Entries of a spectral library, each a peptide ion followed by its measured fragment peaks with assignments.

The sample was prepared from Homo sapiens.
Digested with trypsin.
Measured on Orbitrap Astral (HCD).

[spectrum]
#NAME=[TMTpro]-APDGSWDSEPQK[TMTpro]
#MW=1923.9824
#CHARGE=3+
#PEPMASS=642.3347
mass: 110.072; int: 0.15
mass: 113.071; int: 0.15
mass: 115.086; int: 0.31
mass: 136.075; int: 0.20
mass: 159.076; int: 0.15
mass: 159.092; int: 0.95; label: immonium W
mass: 198.123; int: 0.09; label: PQ-CO internal
mass: 226.118; int: 0.22; label: PQ internal
mass: 230.104; int: 0.09
mass: 230.170; int: 0.23
mass: 233.181; int: 0.09
mass: 281.187; int: 0.09
mass: 299.137; int: 0.11
mass: 302.114; int: 0.12; label: WD internal
mass: 305.212; int: 0.16; label: cleaved tag
mass: 338.718; int: 0.69; label: y3(2+)
mass: 348.255; int: 0.14; label: a1
mass: 371.135; int: 0.08
mass: 376.251; int: 0.73; label: b1
mass: 388.287; int: 0.16
mass: 393.236; int: 0.08
mass: 406.262; int: 0.13
mass: 436.733; int: 0.08
mass: 451.321; int: 1.00; label: y1
mass: 495.272; int: 0.09
mass: 507.270; int: 0.08
mass: 532.343; int: 0.08
mass: 543.784; int: 0.09
mass: 562.351; int: 0.08; label: y2-NH3
mass: 563.799; int: 0.08
mass: 579.379; int: 0.58; label: y2
mass: 580.360; int: 0.09
mass: 582.654; int: 0.08
mass: 588.331; int: 0.28; label: b3
mass: 606.342; int: 0.37
mass: 615.005; int: 0.29
mass: 620.684; int: 0.14
mass: 621.016; int: 0.23
mass: 624.308; int: 0.11
mass: 627.679; int: 0.20
mass: 634.369; int: 0.09
mass: 636.674; int: 0.12
mass: 645.351; int: 0.18; label: b4
mass: 676.434; int: 0.89; label: y3
mass: 714.374; int: 0.29; label: b5-H2O
mass: 731.388; int: 0.10
mass: 732.382; int: 0.72; label: b5
mass: 737.365; int: 0.18
mass: 751.418; int: 0.10
mass: 752.450; int: 0.08
mass: 773.327; int: 0.10
mass: 827.962; int: 0.10
mass: 828.951; int: 0.11
mass: 829.450; int: 0.19
mass: 830.968; int: 0.19
mass: 841.942; int: 0.08
mass: 842.444; int: 0.13
mass: 843.941; int: 0.17
mass: 844.946; int: 0.19
mass: 850.454; int: 0.20
mass: 852.456; int: 0.17
mass: 860.951; int: 0.13
mass: 1033.495; int: 0.14; label: b7
mass: 1249.565; int: 0.20; label: b9
ID confidence: 99%

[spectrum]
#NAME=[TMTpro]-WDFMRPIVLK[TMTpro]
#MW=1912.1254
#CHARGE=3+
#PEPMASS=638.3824
mass: 115.086; int: 0.06
mass: 120.080; int: 0.13; label: immonium F
mass: 183.149; int: 0.18
mass: 211.144; int: 0.14
mass: 230.170; int: 0.38
mass: 232.177; int: 0.09
mass: 233.180; int: 0.12
mass: 271.122; int: 0.07
mass: 305.214; int: 0.20; label: cleaved tag
mass: 435.215; int: 0.13; label: FMR internal
mass: 451.320; int: 0.43; label: y1
mass: 491.293; int: 0.09; label: b1
mass: 506.782; int: 0.08
mass: 520.768; int: 0.17; label: b5(2+)
mass: 564.404; int: 0.29; label: y2
mass: 606.319; int: 0.50; label: b2
mass: 625.838; int: 0.08; label: b7(2+)
mass: 626.862; int: 0.08
mass: 654.411; int: 0.53; label: y8(2+)
mass: 663.469; int: 0.28; label: y3
mass: 713.480; int: 0.06
mass: 731.909; int: 0.12; label: b9(2+)
mass: 740.914; int: 0.10
mass: 753.388; int: 0.33; label: b3
mass: 804.964; int: 0.13
mass: 840.983; int: 0.08
mass: 867.983; int: 0.14
mass: 869.490; int: 0.07
mass: 870.495; int: 0.11
mass: 873.610; int: 0.39; label: y5
mass: 876.006; int: 0.19
mass: 876.503; int: 1.00
mass: 879.010; int: 0.39
mass: 879.512; int: 0.89
mass: 884.424; int: 0.16; label: b4
mass: 885.412; int: 0.06
mass: 886.419; int: 0.08
mass: 901.471; int: 0.06
mass: 1023.510; int: 0.17; label: b5-NH3
mass: 1091.155; int: 0.07
mass: 1147.686; int: 0.19
mass: 1149.687; int: 0.07
mass: 1150.704; int: 0.08
mass: 1151.690; int: 0.07
mass: 1152.704; int: 0.11
mass: 1434.826; int: 0.07; label: a9
mass: 1462.817; int: 0.06; label: b9
mass: 1528.859; int: 0.10
mass: 1573.853; int: 0.11
mass: 1574.831; int: 0.09
mass: 1575.843; int: 0.10
mass: 1581.853; int: 0.06
mass: 1585.869; int: 0.11
mass: 1588.871; int: 0.14
mass: 1590.862; int: 0.72
mass: 1592.869; int: 0.54
mass: 1594.864; int: 0.07
mass: 1595.867; int: 0.08
mass: 1596.886; int: 0.22
mass: 1598.886; int: 0.19
mass: 1600.890; int: 0.35
mass: 1602.900; int: 0.44
mass: 1604.900; int: 0.31
mass: 1621.876; int: 0.11
ID confidence: 99%